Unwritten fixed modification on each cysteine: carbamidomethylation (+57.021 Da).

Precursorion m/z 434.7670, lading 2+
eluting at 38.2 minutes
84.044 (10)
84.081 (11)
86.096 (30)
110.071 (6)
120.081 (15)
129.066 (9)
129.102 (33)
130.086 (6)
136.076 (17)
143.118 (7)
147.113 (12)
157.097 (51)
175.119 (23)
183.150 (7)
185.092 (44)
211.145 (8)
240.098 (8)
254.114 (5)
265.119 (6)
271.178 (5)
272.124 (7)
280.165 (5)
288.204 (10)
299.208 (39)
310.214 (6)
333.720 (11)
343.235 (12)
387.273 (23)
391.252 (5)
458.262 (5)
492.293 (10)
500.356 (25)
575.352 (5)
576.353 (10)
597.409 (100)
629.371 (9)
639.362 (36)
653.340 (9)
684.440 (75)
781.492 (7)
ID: SPSPLVIR, very high
Mods: none
Formula: C39H69N11O11
Matched intensity: 67%
Bond coverage: 7 of 7
Protein: KRUF family protein (TGME49_250955, S8EU77)
Position in protein: 340-347
Organism: Toxoplasma gondii
Precursor neutral mass: 867.519 Da
Residues whose order the peaks leave open: none
Peak labels: immonium L/I = 86.096; a2 = 157.097; y1 = 175.119; int PL-CO = 183.150; b2 = 185.092; int PL = 211.145; b3-H2O = 254.114; y2-NH3 = 271.178; b3 = 272.124; y2 = 288.204; y5++ = 299.208; int PLV = 310.214; y6-H2O++ = 333.720; y3 = 387.273; y7++ = 391.252; y4 = 500.356; y5 = 597.409; y6 = 684.440; y7 = 781.492

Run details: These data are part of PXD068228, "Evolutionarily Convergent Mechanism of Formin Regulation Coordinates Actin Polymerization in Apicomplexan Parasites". Sample origin: Toxoplasma gondii ME49. Conditions of this sample: strain: ME49; extract: in-gel tryptic digest. Digestion: trypsin. Which instrument? Orbitrap Eclipse.